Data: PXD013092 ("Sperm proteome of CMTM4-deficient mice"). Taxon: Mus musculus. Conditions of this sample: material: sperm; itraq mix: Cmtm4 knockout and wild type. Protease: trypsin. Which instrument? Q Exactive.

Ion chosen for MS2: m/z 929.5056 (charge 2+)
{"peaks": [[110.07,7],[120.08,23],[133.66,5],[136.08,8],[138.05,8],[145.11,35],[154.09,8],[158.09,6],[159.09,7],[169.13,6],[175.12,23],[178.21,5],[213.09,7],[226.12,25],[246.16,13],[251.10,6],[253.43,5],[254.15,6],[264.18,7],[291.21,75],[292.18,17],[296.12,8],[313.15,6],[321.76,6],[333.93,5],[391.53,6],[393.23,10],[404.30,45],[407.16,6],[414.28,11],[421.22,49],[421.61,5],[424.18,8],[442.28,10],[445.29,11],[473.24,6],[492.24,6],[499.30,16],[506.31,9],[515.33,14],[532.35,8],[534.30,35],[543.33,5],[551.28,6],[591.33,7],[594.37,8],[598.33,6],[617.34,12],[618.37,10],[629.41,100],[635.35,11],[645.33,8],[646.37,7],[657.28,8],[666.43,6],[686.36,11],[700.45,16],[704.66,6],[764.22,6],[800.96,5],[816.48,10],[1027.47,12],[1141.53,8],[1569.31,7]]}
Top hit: (itraq4)-FELTC(cam)YSLAPQIK(itraq4)
Estimated confidence: firm
PTMs: an iTRAQ 4-plex tag on the N-terminus, carbamidomethylation on C5 and an iTRAQ 4-plex tag on K13; Formula: C80[13C]6H136N18[15N]2O23S; Precursor error: +0.9 ppm; Explained intensity: 62%; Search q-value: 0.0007; Protein match: Argininosuccinate synthase (Ass1, P16460)
Identified fragments:
120.08	imm. F
136.08	imm. Y
145.11	whole tag
226.12	int. PQ
251.10	int. YS
264.18	a1
291.21	y1
292.18	b1
393.23	a2
404.30	y2
421.22	b2
442.28	y7-NH3++
506.31	a3
515.33	y3-NH3
532.35	y3
534.30	b3
617.34	b4-H2O
629.41	y4
635.35	b4
700.45	y5
1027.47	b7-H2O